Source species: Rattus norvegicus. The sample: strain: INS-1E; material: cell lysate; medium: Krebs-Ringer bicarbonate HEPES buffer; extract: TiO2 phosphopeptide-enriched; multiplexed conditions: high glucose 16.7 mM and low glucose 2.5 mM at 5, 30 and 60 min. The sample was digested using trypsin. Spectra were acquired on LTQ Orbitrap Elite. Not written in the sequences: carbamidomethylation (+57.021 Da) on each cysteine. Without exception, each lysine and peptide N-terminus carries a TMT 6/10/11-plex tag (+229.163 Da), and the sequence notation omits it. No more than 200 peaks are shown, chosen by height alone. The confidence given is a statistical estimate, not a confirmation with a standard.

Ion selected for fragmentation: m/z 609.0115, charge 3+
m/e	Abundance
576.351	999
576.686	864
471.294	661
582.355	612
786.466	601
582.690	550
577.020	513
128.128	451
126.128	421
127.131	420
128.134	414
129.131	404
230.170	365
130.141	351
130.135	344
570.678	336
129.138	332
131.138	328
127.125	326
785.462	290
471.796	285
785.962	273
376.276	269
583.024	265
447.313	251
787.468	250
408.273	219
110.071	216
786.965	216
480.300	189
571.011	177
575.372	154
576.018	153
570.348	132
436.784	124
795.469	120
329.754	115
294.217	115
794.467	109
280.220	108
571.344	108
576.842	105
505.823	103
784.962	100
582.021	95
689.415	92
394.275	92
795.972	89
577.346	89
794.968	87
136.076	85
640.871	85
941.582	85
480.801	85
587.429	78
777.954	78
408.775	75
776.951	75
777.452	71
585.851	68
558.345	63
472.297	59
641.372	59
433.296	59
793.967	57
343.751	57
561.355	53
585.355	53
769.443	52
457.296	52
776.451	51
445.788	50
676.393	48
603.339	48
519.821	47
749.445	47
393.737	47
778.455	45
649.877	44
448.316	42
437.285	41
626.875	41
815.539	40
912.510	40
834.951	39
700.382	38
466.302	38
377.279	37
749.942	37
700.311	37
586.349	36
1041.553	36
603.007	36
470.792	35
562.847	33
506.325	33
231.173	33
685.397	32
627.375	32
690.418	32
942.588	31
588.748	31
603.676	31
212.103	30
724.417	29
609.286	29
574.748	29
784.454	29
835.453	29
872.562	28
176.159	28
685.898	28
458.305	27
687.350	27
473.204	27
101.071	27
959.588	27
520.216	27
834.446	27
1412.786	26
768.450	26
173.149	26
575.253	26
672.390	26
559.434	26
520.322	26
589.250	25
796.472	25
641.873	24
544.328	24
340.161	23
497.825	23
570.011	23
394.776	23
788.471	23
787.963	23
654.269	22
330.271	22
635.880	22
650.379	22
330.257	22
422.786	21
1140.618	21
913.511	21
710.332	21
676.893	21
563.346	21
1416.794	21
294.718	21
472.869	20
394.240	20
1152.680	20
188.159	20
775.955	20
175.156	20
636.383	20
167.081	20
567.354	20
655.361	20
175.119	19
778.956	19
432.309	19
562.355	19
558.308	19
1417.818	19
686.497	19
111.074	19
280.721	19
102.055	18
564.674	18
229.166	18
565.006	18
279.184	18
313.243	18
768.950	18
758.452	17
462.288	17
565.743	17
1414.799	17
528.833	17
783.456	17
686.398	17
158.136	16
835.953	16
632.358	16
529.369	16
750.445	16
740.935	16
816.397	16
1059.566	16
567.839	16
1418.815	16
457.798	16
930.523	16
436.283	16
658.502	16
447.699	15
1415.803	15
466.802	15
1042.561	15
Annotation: 376.276: y1, 447.313: y2, 575.372: y3, 689.415: y4, 786.466: y5, 393.737: y5²⁺, 587.429: b1, 294.217: b1²⁺, 686.497: b2, 343.751: b2²⁺, 815.539: b3, 408.273: b3²⁺, 872.562: b4, 436.784: b4²⁺, 558.345: y3-NH3, 672.390: y4-NH3, 769.443: y5-NH3, 912.510: y7-H3PO4, 1041.553: y8-H3PO4, 1140.618: y9-H3PO4, 941.582: b5-H3PO4, 471.294: b5-H3PO4²⁺, 519.821: b6-H3PO4²⁺, 1152.680: b7-H3PO4, 576.842: b7-H3PO4²⁺, 640.871: b8-H3PO4²⁺, 676.393: b9-H3PO4²⁺, 559.434: a1, 658.502: a2, 576.351: precursor-H3PO4³⁺, 603.007: precursor-H2O³⁺, 603.339: precursor-NH3³⁺, 212.103: int PN, 340.161: int PNQ, 101.071: immonium Q, 102.055: immonium E, 230.170: cleaved tag, 126.128: tag reporter, 127.125: tag reporter, 127.131: tag reporter, 128.128: tag reporter, 128.134: tag reporter, 129.131: tag reporter, 129.138: tag reporter, 130.135: tag reporter, 130.141: tag reporter, 131.138: tag reporter, 231.173: cleaved tag isotope, 294.718: b1²⁺ isotope, 377.279: y1 isotope, 394.240: y5²⁺ isotope, 408.775: b3²⁺ isotope, 437.285: b4²⁺ isotope, 448.316: y2 isotope, 471.796: b5-H3PO4²⁺ isotope, 472.297: b5-H3PO4²⁺ 2nd isotope, 520.322: b6-H3PO4²⁺ isotope, 576.686: precursor-H3PO4³⁺ isotope, 577.020: precursor-H3PO4³⁺ 2nd isotope, 577.346: b7-H3PO4²⁺ isotope, 603.676: precursor-NH3³⁺ isotope, 641.372: b8-H3PO4²⁺ isotope, 641.873: b8-H3PO4²⁺ 2nd isotope, 676.893: b9-H3PO4²⁺ isotope, 690.418: y4 isotope, 787.468: y5 isotope, 788.471: y5 2nd isotope, 913.511: y7-H3PO4 isotope, 942.588: b5-H3PO4 isotope, 1042.561: y8-H3PO4 isotope
Shortlist:
- KVEGS(ph)PNQAK (prob. 0.99)
Molecular formula: C68[13C]12H137N17[15N]3O25P
Precursor error: +0.6 ppm
Bonds covered: 9 of 9
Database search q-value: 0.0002
Neutral mass: 1824.013 Da